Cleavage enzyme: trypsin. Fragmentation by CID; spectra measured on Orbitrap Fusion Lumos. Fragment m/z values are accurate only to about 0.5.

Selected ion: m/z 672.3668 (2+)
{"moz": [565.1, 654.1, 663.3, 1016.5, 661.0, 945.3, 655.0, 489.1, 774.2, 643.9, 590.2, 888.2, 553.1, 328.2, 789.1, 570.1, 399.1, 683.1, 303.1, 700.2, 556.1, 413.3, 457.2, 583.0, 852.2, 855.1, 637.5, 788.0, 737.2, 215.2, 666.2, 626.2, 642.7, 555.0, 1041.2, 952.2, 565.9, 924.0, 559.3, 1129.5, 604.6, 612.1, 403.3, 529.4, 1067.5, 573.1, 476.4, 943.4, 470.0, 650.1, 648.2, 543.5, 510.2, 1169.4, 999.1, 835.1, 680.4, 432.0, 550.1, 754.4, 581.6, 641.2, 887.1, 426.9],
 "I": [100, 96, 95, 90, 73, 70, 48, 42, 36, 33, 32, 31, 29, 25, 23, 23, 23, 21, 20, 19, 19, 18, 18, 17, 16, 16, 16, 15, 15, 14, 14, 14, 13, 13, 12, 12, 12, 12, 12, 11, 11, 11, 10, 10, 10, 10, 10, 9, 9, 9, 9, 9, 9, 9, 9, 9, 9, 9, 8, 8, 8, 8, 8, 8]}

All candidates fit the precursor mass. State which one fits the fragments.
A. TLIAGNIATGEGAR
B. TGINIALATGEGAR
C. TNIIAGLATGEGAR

The peptide is TLIAGNIATGEGAR (A).

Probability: 99%
Fragment matches: 303.1 (y3+), 432.0 (y4+), 489.1 (y5+), 590.2 (y6+), 661.0 (y7+), 774.2 (y8+), 888.2 (y9+), 945.3 (y10+), 1016.5 (y11+), 1129.5 (y12+), 565.1 (y12++), 328.2 (b3+), 399.1 (b4+), 570.1 (b6+), 683.1 (b7+), 754.4 (b8+), 1041.2 (b11+), 1169.4 (b13+), 573.1 (y6-NH3+), 553.1 (b6-NH3+), 666.2 (b7-NH3+), 737.2 (b8-NH3+), 663.3 (precursor-H2O++)